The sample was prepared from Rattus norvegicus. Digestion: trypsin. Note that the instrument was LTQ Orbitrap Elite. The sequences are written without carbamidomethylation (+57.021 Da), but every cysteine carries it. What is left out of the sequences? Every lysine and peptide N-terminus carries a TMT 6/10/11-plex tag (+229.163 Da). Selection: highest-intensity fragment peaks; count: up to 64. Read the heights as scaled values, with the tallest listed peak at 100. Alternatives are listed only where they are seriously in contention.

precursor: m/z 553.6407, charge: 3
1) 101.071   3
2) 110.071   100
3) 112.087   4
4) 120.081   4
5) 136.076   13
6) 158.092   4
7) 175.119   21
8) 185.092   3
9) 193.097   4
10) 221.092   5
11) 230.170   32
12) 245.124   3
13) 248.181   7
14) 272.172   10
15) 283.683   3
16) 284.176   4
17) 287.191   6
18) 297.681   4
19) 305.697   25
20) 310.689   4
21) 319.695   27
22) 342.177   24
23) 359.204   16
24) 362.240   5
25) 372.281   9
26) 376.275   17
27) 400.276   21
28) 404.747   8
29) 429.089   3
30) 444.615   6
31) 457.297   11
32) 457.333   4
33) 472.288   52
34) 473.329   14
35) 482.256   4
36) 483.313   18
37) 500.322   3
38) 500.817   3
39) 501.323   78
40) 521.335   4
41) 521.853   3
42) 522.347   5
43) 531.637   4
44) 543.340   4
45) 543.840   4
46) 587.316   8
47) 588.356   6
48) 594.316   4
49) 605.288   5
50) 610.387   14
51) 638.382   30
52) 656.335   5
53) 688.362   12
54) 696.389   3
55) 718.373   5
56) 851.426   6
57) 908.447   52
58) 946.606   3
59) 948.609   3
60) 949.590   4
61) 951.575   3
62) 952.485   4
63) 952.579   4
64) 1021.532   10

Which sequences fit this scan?
GITHIGYTDLPSR (99%)

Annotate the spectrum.
175.119 (y1), 359.204 (y3), 472.288 (y4), 587.316 (y5), 688.362 (y6), 851.426 (y7), 908.447 (y8), 1021.532 (y9), 287.191 (b1), 400.276 (b2), 501.323 (b3), 638.382 (b4), 319.695 (b4++), 404.747 (b6++), 594.316 (b9++), 158.092 (y1-NH3), 245.124 (y2-NH3), 342.177 (y3-NH3), 483.313 (b3-H2O), 310.689 (b4-H2O++), 372.281 (a2), 473.329 (a3), 610.387 (a4), 185.092 (PS internal), 193.097 (GY-CO internal), 221.092 (GY internal), 110.071 (immonium H), 112.087 (immonium R-NH3), 136.076 (immonium Y), 230.170 (whole tag)

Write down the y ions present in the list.
y1, y3, y4, y5, y6, y7, y8 and y9.